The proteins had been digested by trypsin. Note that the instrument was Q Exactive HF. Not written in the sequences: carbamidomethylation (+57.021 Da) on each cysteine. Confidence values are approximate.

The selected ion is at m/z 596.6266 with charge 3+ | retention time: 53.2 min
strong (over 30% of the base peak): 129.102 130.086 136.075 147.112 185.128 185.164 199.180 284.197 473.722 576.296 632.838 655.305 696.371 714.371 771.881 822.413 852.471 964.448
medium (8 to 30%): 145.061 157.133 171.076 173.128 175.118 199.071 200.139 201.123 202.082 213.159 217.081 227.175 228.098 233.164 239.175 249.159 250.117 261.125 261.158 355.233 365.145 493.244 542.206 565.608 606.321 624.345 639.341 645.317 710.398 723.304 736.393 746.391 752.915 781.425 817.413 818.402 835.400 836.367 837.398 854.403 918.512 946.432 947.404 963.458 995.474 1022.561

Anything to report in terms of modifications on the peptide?
No, there is none to report.

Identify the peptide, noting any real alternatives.
GSTDYIRPYELSCVK
Confidence: high

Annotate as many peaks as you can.
147.11 → y1
493.24 → y4
606.32 → y5
995.47 → y8
576.30 → y9++
632.84 → y10++
714.37 → y11++
771.88 → y12++
822.41 → y13++
145.06 → b2
129.10 → y1-H2O
130.09 → y1-NH3
228.10 → b3-H2O
136.08 → imm Y

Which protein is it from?
Proteasome subunit beta (100121398, A0A7M7G7V8), residues 220 to 234.

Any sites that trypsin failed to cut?
None were missed.

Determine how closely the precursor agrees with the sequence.
The calculated m/z comes out at 596.6259, for an error of +1.1 ppm.

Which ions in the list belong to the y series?
y1, y4, y5, y8, y9, y10, y11, y12 and y13.